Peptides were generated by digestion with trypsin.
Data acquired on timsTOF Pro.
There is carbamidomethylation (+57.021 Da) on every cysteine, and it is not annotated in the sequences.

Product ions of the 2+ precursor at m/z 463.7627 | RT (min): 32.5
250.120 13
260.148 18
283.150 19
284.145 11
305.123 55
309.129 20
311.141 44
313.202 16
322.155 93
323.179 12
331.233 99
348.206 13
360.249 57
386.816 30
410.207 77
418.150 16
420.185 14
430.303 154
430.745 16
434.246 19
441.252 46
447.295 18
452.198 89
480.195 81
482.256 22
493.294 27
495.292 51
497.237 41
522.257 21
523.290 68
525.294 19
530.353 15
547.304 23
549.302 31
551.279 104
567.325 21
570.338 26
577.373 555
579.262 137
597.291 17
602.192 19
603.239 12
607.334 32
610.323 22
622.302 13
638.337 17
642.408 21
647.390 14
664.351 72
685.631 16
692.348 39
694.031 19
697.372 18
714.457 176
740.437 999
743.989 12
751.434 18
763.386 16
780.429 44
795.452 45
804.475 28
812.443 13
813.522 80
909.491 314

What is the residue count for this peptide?
Number of residues: 7.

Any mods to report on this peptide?
No, nothing to report.

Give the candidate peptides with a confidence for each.
WYFVLAK
Confidence in the match: 95%
Alternatives: none close

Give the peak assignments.
mz,ion
311.141,int YF
322.155,a2
331.233,y3
410.207,int YFV
430.303,y4
523.290,int YFVL
577.373,y5
740.437,y6

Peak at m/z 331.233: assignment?
m/z 331.233 is labelled y3, which refers to the last 3 residues (LAK), charge 1+.